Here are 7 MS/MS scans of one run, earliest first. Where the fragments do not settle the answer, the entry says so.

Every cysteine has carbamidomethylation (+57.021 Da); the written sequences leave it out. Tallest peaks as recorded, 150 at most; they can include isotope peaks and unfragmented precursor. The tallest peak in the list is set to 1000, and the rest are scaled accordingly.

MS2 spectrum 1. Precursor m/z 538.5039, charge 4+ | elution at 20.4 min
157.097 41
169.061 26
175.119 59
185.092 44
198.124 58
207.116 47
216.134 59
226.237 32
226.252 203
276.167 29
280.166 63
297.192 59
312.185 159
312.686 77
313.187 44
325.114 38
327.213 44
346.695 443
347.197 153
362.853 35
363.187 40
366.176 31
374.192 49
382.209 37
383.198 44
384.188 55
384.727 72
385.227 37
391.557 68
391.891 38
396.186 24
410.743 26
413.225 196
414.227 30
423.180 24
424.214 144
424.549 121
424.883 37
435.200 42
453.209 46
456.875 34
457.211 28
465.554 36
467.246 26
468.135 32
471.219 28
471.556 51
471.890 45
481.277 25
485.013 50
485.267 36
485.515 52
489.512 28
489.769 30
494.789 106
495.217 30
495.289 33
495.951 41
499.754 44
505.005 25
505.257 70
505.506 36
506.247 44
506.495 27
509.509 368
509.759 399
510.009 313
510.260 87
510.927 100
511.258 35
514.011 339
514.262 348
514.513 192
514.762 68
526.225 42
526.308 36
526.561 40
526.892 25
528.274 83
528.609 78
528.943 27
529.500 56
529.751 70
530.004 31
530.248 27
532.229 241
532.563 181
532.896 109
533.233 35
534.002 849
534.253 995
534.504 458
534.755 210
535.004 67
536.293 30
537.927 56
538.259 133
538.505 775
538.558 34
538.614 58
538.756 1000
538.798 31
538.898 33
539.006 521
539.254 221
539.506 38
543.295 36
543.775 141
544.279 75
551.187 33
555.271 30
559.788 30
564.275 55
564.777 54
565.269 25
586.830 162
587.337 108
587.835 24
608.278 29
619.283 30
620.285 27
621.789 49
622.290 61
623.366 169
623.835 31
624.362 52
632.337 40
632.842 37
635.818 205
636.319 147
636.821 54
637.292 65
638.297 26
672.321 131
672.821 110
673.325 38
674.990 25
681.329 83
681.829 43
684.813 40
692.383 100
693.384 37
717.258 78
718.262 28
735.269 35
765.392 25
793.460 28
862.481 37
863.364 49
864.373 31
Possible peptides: {"EGSKS[Phospho]PSKPSPAKS[Phospho]PIHTR": "weak, 55%", "EGS[Phospho]KSPSKPSPAKS[Phospho]PIHTR": "weak, 40%"}
The peaks do not settle the modification site.
Assigned peaks (best match): internal-PS-CO at 157.097, b2-H2O+ at 169.061, y1+ at 175.119, internal-PS at 185.092, internal-SK-H2O at 198.124, y3++ at 207.116, internal-SK at 216.134, y2+ at 276.167, internal-PAK at 297.192, y5++ at 312.185, y5++ isotope at 312.686, internal-PSK at 313.187, b6-NH3++ at 325.114, y6-H3PO4++ at 346.695, y6-H3PO4++ isotope at 347.197, y9+++ at 362.853, y9+++ isotope at 363.187, b4-H2O+ at 384.188, y7-H3PO4++ at 410.743, y3+ at 413.225, y3+ isotope at 414.227, y11+++ at 424.214, y11+++ isotope at 424.549, y11+++ 2nd isotope at 424.883, b5-H3PO4+ at 471.219, internal-PSPAK at 481.277, y9-H3PO4++ at 494.789, y9-H3PO4++ isotope at 495.289, y18++++ at 506.247, y18++++ isotope at 506.495, precursor-H3PO4++++ at 514.011, precursor-H3PO4++++ isotope at 514.262, precursor-H3PO4++++ 2nd isotope at 514.513, precursor-H3PO4++++ 3rd isotope at 514.762, y4+ at 526.308, y14+++ at 528.274, y14+++ isotope at 528.609, y14+++ 2nd isotope at 528.943, precursor-H2O++++ at 534.002, precursor-NH3++++ at 534.253, precursor-NH3++++ isotope at 534.504, precursor-NH3++++ 2nd isotope at 534.755, precursor-NH3++++ 3rd isotope at 535.004, precursor++++ at 538.505, precursor++++ isotope at 538.756, precursor++++ 2nd isotope at 539.006, precursor++++ 3rd isotope at 539.254, y9++ at 543.775, y9++ isotope at 544.279, b5-H2O+ at 551.187, y11-H3PO4++ at 586.830, y11-H3PO4++ isotope at 587.337, y11-H3PO4++ 2nd isotope at 587.835, b12-H2O++ at 608.278, y5+ at 623.366, b13-H3PO4++ at 632.337, b13-H3PO4++ isotope at 632.842, y11++ at 635.818, y11++ isotope at 636.319, y11++ 2nd isotope at 636.821, b13-H2O++ at 672.321, b13-H2O++ isotope at 672.821, b13-H2O++ 2nd isotope at 673.325, b13++ at 681.329, b13++ isotope at 681.829, y6-H3PO4+ at 692.383, y6-H3PO4+ isotope at 693.384, b7-H2O+ at 735.269, b8-H2O+ at 863.364, b8-H2O+ isotope at 864.373

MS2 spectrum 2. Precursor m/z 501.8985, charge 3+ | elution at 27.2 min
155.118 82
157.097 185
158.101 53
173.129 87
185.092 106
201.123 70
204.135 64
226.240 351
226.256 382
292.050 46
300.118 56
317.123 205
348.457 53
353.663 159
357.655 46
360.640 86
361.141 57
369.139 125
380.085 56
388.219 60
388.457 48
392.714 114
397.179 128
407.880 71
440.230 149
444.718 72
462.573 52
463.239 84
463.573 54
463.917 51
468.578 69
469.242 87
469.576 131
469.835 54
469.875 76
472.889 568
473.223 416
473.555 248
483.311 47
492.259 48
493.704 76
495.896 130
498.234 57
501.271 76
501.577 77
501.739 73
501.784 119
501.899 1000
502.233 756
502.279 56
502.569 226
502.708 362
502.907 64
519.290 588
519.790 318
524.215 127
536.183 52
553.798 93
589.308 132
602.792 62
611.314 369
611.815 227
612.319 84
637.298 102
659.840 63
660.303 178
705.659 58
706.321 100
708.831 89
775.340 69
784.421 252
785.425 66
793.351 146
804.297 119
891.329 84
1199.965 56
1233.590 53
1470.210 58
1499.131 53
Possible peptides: {"SPDS[Phospho]PRPPTTPSGK": "very strong, 99%"}
Assigned peaks: a2+ at 157.097, a2+ isotope at 158.101, b2+ at 185.092, y2+ at 204.135, b3+ at 300.118, b6++ at 360.640, b6++ isotope at 361.141, b4-H3PO4+ at 369.139, internal-PDS[Phospho] at 380.085, y4+ at 388.219, y8++ at 392.714, precursor-H3PO4+++ at 469.242, precursor-H3PO4+++ isotope at 469.576, y13+++ at 472.889, y13+++ isotope at 473.223, y13+++ 2nd isotope at 473.555, precursor-H2O+++ at 495.896, precursor+++ at 501.899, precursor+++ isotope at 502.233, precursor+++ 2nd isotope at 502.569, precursor+++ 3rd isotope at 502.907, y10++ at 519.290, y10++ isotope at 519.790, y11-H3PO4++ at 553.798, y11++ at 602.792, y12-H3PO4++ at 611.314, y12-H3PO4++ isotope at 611.815, y12-H3PO4++ 2nd isotope at 612.319, y13-H3PO4++ at 659.840, y12++ at 660.303, y13++ at 708.831, y8+ at 784.421, y8+ isotope at 785.425

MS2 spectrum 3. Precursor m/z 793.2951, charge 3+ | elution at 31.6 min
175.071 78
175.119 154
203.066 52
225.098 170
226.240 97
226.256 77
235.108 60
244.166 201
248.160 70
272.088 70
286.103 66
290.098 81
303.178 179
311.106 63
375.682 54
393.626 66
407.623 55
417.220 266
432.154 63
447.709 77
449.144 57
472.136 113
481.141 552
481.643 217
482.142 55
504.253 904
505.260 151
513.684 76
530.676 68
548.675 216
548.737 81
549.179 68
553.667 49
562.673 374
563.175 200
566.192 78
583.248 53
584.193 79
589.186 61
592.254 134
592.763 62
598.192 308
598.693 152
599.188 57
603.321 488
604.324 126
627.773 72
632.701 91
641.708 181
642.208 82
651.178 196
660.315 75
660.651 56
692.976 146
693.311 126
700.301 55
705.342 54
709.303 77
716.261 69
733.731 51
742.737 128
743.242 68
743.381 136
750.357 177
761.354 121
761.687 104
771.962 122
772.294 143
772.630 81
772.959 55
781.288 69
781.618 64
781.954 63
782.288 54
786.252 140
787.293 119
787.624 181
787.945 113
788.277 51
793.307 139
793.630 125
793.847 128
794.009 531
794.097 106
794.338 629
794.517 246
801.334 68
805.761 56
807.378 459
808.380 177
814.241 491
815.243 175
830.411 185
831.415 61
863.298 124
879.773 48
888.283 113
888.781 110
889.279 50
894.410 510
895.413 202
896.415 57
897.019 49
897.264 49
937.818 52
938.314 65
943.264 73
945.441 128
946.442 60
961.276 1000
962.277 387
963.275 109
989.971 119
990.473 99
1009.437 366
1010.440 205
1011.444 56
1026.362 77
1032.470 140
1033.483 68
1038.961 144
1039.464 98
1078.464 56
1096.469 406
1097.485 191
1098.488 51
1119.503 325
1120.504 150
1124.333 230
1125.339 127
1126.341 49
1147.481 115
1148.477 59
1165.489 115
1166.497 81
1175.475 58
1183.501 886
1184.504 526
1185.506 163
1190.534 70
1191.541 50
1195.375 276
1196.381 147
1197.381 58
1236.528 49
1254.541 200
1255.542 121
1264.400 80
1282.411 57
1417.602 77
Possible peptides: {"SHS[Phospho]GSDYM[Oxidation]YASSDSGM[Oxidation]VSNQR": "moderate, 75%", "SHSGS[Phospho]DYM[Oxidation]YASSDSGM[Oxidation]VSNQR": "very weak, 20%"}
The peaks do not settle the modification site.
Assigned peaks (best match): internal-SS at 175.071, y1+ at 175.119, internal-SD at 203.066, b2+ at 225.098, internal-YA at 235.108, internal-SSD-H2O at 272.088, internal-SSD at 290.098, y2+ at 303.178, internal-YM[Oxidation] at 311.106, y6++ at 375.682, b7++ at 407.623, y3+ at 417.220, b8-H3PO4++ at 432.154, y8++ at 447.709, b8-H2O++ at 472.136, b8++ at 481.141, b8++ isotope at 481.643, b8++ 2nd isotope at 482.142, y4+ at 504.253, y4+ isotope at 505.260, b9-H3PO4++ at 513.684, y10++ at 548.737, b9-H2O++ at 553.667, b9++ at 562.673, b9++ isotope at 563.175, y11-H2O++ at 583.248, b10-H2O++ at 589.186, y11++ at 592.254, b10++ at 598.192, b10++ isotope at 598.693, y5+ at 603.321, y5+ isotope at 604.324, y12++ at 627.773, b11-H2O++ at 632.701, b11++ at 641.708, b11++ isotope at 642.208, b6+ at 651.178, y13-H2O++ at 700.301, y13++ at 709.303, b7-H3PO4+ at 716.261, b13-H2O++ at 733.731, b13++ at 742.737, b13++ isotope at 743.242, y7-CH4SO+ at 743.381, y6+ at 750.357, precursor-CH4SO+++ at 771.962, precursor-CH4SO+++ isotope at 772.294, precursor-CH4SO+++ 2nd isotope at 772.630, precursor-CH4SO+++ 3rd isotope at 772.959, b14++ at 786.252, precursor-H2O+++ at 787.293, precursor-H2O+++ isotope at 787.624, b15-H2O++ at 805.761, y7+ at 807.378, y7+ isotope at 808.380, b7+ at 814.241, b7+ isotope at 815.243, y8-CH4SO+ at 830.411, y8-CH4SO+ isotope at 831.415, b8-H3PO4+ at 863.298, b16++ at 888.283, b16++ isotope at 888.781, b16++ 2nd isotope at 889.279, y8+ at 894.410, y8+ isotope at 895.413, y8+ 2nd isotope at 896.415, b17++ at 937.818, b17++ isotope at 938.314, b8-H2O+ at 943.264, y9-CH4SO+ at 945.441, y9-CH4SO+ isotope at 946.442, b8+ at 961.276, b8+ isotope at 962.277, b8+ 2nd isotope at 963.275, y9+ at 1009.437, y9+ isotope at 1010.440, y9+ 2nd isotope at 1011.444, b9-H3PO4+ at 1026.362, y10-CH4SO+ at 1032.470, y10-CH4SO+ isotope at 1033.483, y10-H2O+ at 1078.464, y10+ at 1096.469, y11-CH4SO+ at 1119.503, y11-CH4SO+ isotope at 1120.504, b9+ at 1124.333, b9+ isotope at 1125.339, b9+ 2nd isotope at 1126.341, y11-H2O+ at 1165.489, y11-H2O+ isotope at 1166.497, y11+ at 1183.501, y11+ isotope at 1184.504, y11+ 2nd isotope at 1185.506, y12-CH4SO+ at 1190.534, y12-CH4SO+ isotope at 1191.541, b10+ at 1195.375, b10+ isotope at 1196.381, b10+ 2nd isotope at 1197.381, y12-H2O+ at 1236.528, y12+ at 1254.541, y12+ isotope at 1255.542, b11-H2O+ at 1264.400, b11+ at 1282.411, y13+ at 1417.602

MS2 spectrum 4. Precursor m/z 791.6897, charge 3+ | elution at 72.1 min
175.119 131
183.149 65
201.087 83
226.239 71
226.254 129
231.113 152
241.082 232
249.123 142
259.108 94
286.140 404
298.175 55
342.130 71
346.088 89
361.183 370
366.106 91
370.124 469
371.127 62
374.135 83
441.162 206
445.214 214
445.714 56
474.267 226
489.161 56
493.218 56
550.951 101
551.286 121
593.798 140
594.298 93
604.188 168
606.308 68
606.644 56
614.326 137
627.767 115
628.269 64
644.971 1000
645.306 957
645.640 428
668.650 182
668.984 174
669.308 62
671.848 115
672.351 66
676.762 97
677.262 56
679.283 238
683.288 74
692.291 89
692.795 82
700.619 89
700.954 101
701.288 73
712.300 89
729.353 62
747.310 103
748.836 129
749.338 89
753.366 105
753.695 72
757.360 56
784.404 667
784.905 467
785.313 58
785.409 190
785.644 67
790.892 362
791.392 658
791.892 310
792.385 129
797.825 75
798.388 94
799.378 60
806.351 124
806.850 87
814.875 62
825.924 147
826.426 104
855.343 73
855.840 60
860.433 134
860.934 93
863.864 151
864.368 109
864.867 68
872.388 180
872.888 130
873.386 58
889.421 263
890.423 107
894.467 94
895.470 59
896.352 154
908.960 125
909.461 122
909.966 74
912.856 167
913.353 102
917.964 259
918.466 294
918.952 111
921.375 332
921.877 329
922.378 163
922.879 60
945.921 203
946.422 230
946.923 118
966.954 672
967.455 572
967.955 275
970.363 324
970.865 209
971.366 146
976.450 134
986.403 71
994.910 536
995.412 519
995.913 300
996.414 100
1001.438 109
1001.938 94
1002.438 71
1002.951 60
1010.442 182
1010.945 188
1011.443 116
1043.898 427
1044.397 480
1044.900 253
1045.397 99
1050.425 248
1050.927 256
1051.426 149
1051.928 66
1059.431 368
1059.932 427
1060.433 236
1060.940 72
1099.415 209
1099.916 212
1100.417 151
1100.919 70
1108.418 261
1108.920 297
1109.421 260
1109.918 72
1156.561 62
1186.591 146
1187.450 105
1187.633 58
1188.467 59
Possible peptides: {"[Gln->pyro-Glu]-QEEAPST[Phospho]PQRPLSPLGEACSR": "very strong, 98%"}
Assigned peaks: y1+ at 175.119, b2+ at 241.082, internal-PLS at 298.175, a3+ at 342.130, internal-PST[Phospho] at 366.106, b3+ at 370.124, b3+ isotope at 371.127, b4+ at 441.162, y8++ at 445.214, y8++ isotope at 445.714, y4+ at 493.218, y11++ at 593.798, y11++ isotope at 594.298, y18+++ at 668.650, y18+++ isotope at 668.984, y12++ at 671.848, y12++ isotope at 672.351, y6+ at 679.283, y14++ at 784.404, y14++ isotope at 784.905, y14++ 2nd isotope at 785.409, y15-H3PO4++ at 825.924, y15-H3PO4++ isotope at 826.426, y8-NH3+ at 872.388, y8-NH3+ isotope at 873.386, y8+ at 889.421, y8+ isotope at 890.423, y17-H3PO4++ at 917.964, y17-H3PO4++ isotope at 918.466, y17++ at 966.954, y17++ isotope at 967.455, y17++ 2nd isotope at 967.955, y9+ at 976.450, y11+ at 1186.591

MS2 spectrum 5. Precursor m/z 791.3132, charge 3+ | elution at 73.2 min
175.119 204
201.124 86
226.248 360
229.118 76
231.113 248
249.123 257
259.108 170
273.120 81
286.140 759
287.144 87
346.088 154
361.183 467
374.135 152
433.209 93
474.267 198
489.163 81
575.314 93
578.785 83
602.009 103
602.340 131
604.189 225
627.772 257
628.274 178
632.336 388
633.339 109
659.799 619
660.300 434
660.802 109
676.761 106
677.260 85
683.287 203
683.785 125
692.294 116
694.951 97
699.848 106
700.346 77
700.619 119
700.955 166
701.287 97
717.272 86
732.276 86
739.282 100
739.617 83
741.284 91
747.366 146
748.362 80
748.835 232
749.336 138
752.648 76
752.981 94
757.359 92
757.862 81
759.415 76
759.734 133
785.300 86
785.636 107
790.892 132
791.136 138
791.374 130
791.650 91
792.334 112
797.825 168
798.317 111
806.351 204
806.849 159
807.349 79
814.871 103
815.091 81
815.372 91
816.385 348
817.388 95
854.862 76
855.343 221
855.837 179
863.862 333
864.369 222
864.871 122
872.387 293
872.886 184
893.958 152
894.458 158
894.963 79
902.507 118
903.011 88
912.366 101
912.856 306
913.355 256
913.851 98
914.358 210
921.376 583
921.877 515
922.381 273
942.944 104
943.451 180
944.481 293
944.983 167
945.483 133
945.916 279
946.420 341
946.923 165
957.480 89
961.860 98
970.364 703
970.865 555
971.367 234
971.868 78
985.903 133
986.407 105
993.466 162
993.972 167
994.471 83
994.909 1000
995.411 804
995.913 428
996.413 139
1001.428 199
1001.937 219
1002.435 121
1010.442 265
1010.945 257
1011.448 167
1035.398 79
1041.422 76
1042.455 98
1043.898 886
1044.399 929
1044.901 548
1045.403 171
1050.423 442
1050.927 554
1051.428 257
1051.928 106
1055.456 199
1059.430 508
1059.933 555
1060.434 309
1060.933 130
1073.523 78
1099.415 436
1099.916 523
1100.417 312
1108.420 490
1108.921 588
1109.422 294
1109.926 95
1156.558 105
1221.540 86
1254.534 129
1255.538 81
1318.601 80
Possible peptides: {"GVEFDDDLET[Phospho]EKS[Phospho]DGTIGER": "very strong, 99%"}
Assigned peaks: y1+ at 175.119, internal-VE-CO at 201.124, internal-VE at 229.118, b3+ at 286.140, b3+ isotope at 287.144, internal-DDD at 346.088, y3+ at 361.183, b4+ at 433.209, y4+ at 474.267, y5+ at 575.314, y11-H3PO4++ at 627.772, y11-H3PO4++ isotope at 628.274, y6+ at 632.336, y6+ isotope at 633.339, y11++ at 676.761, y11++ isotope at 677.260, y12-H3PO4++ at 692.294, y12-H2O++ at 732.276, y18+++ at 739.282, y18+++ isotope at 739.617, y12++ at 741.284, y7+ at 747.366, y13-H3PO4++ at 748.835, y13-H3PO4++ isotope at 749.336, y13++ at 797.825, y14-H3PO4++ at 806.351, y14-H3PO4++ isotope at 806.849, y14-H3PO4++ 2nd isotope at 807.349, y8-H3PO4+ at 816.385, y8-H3PO4+ isotope at 817.388, y14++ at 855.343, y14++ isotope at 855.837, y15-H3PO4++ at 863.862, y15-H3PO4++ isotope at 864.369, y15-H3PO4++ 2nd isotope at 864.871, y15++ at 912.856, y15++ isotope at 913.355, y15++ 2nd isotope at 913.851, y15++ 3rd isotope at 914.358, y16-H3PO4++ at 921.376, y16-H3PO4++ isotope at 921.877, y16-H3PO4++ 2nd isotope at 922.381, y9-H3PO4+ at 944.481, y9-H3PO4+ isotope at 945.483, y16-NH3++ at 961.860, y16++ at 970.364, y16++ isotope at 970.865, y16++ 2nd isotope at 971.367, y16++ 3rd isotope at 971.868, b18-H3PO4++ at 985.903, b18-H3PO4++ isotope at 986.407, y17-H3PO4++ at 994.909, y17-H3PO4++ isotope at 995.411, y17-H3PO4++ 2nd isotope at 995.913, y17-H3PO4++ 3rd isotope at 996.413, y9+ at 1042.455, y17++ at 1043.898, y17++ isotope at 1044.399, y17++ 2nd isotope at 1044.901, y17++ 3rd isotope at 1045.403, b19-H3PO4++ at 1050.423, b19-H3PO4++ isotope at 1050.927, b19-H3PO4++ 2nd isotope at 1051.428, b19-H3PO4++ 3rd isotope at 1051.928, y18-H3PO4++ at 1059.430, y18-H3PO4++ isotope at 1059.933, y18-H3PO4++ 2nd isotope at 1060.434, y18-H3PO4++ 3rd isotope at 1060.933, y10-H3PO4+ at 1073.523, b19++ at 1099.415, b19++ isotope at 1099.916, b19++ 2nd isotope at 1100.417, y18++ at 1108.420, y18++ isotope at 1108.921, y18++ 2nd isotope at 1109.422, y18++ 3rd isotope at 1109.926, y11-H3PO4+ at 1254.534, y11-H3PO4+ isotope at 1255.538

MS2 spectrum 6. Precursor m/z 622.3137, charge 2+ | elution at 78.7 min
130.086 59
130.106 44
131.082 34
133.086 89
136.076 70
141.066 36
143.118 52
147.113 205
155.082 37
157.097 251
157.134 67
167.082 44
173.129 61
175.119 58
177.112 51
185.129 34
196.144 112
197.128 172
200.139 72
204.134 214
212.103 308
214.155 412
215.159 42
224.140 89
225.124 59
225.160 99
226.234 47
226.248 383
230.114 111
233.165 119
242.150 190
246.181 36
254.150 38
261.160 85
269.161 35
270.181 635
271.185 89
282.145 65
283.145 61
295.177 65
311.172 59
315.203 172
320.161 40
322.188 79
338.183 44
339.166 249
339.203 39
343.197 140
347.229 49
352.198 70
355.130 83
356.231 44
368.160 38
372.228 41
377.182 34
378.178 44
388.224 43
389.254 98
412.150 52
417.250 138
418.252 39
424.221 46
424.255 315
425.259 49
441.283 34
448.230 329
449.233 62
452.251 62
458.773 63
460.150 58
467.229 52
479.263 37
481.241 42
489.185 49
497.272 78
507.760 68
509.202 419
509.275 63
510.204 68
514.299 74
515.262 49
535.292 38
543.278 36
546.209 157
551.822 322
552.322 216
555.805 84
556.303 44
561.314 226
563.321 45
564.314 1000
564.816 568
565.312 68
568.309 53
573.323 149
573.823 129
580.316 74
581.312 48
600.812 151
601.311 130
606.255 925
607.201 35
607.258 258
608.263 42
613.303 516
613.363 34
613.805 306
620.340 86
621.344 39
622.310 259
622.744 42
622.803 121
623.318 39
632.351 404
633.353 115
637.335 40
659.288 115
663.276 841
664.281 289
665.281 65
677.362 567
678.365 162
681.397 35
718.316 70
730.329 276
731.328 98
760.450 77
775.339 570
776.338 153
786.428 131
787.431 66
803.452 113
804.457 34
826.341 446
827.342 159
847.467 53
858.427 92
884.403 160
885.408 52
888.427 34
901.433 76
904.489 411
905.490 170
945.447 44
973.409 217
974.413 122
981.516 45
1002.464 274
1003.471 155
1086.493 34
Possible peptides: {"QLGGIGGFS[Phospho]TVK": "strong, 85%"}
Assigned peaks: y1-NH3+ at 130.086, y1+ at 147.113, a2+ at 214.155, a2+ isotope at 215.159, b2-H2O+ at 224.140, b2-NH3+ at 225.124, b2+ at 242.150, y2+ at 246.181, b3-NH3+ at 282.145, b4-H2O+ at 338.183, b4-NH3+ at 339.166, y3+ at 347.229, b5-NH3+ at 452.251, b6-NH3+ at 509.275, y5-H3PO4+ at 563.321, precursor-H3PO4++ at 573.323, precursor-H3PO4++ isotope at 573.823, precursor-H2O++ at 613.303, precursor-H2O++ isotope at 613.805, y6-H3PO4+ at 620.340, y6-H3PO4+ isotope at 621.344, precursor++ at 622.310, y7-H3PO4+ at 677.362, y7-H3PO4+ isotope at 678.365, y6+ at 718.316, y7+ at 775.339, y7+ isotope at 776.338, y9-H3PO4+ at 847.467, y8+ at 888.427, y10-H3PO4+ at 904.489, y10-H3PO4+ isotope at 905.490, y9+ at 945.447, y10+ at 1002.464, y10+ isotope at 1003.471

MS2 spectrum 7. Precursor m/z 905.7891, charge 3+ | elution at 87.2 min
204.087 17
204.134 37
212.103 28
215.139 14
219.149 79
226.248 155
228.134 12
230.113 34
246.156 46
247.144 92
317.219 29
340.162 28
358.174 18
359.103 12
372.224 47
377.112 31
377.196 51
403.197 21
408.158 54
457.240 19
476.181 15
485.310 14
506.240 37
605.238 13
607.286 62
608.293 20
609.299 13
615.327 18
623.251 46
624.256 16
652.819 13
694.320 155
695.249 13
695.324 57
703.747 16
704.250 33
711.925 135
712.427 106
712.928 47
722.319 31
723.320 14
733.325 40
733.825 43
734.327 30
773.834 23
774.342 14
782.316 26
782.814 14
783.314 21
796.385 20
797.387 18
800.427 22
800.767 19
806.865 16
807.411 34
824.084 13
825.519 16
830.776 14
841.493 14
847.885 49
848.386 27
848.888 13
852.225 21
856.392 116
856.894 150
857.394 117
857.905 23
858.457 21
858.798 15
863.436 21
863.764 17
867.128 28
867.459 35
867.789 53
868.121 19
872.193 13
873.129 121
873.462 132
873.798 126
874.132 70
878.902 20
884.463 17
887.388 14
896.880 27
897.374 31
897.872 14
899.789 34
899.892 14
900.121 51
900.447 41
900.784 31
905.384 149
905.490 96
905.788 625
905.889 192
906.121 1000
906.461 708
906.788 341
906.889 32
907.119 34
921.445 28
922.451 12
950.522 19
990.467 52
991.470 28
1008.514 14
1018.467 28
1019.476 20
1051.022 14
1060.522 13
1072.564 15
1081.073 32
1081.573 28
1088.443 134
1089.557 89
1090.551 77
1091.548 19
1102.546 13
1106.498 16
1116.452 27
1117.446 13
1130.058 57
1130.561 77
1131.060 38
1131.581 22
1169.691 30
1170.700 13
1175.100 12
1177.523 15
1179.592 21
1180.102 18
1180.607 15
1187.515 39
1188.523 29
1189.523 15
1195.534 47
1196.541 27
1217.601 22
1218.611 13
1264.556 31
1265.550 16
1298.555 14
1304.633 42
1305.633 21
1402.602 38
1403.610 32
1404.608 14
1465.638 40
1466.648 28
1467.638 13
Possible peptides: {"GATQVGTSHDATS[Phospho]PRPSIQLNSLLGK": "weak, 55%", "GATQVGTS[Phospho]HDATSPRPSIQLNSLLGK": "very weak, 25%", "GATQVGT[Phospho]SHDATSPRPSIQLNSLLGK": "very weak, 5%"}
The peaks do not settle the modification site.
Assigned peaks (best match): y2+ at 204.134, b3-H2O+ at 212.103, b3+ at 230.113, y3+ at 317.219, b4-H2O+ at 340.162, b4+ at 358.174, b5+ at 457.240, y13++ at 711.925, y13++ isotope at 712.427, y13++ 2nd isotope at 712.928, b15++ at 773.834, b15++ isotope at 774.342, precursor-H3PO4+++ at 873.129, precursor-H3PO4+++ isotope at 873.462, precursor-H3PO4+++ 2nd isotope at 873.798, precursor-H3PO4+++ 3rd isotope at 874.132, precursor-H2O+++ at 899.789, precursor-H2O+++ isotope at 900.121, precursor+++ at 905.788, precursor+++ isotope at 906.121, precursor+++ 2nd isotope at 906.461, precursor+++ 3rd isotope at 906.788, y19++ at 1051.022, y21-H3PO4++ at 1081.073, y21-H3PO4++ isotope at 1081.573, y21++ at 1130.058, y21++ isotope at 1130.561, y21++ 2nd isotope at 1131.060, y11+ at 1169.691, y11+ isotope at 1170.700, y22++ at 1179.592, y22++ isotope at 1180.102, y22++ 2nd isotope at 1180.607, b13-H3PO4+ at 1195.534, b13-H3PO4+ isotope at 1196.541

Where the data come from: Taxon: Arabidopsis thaliana. Sample details: strain: Col-0; genotype: wild type; material: root; treatment: abscisic acid (ABA); dose: 50 µM; time: 0 min; extract: phosphopeptide enrichment (HAMMOC). For digestion, trypsin was used. Which instrument and fragmentation? Q Exactive and HCD.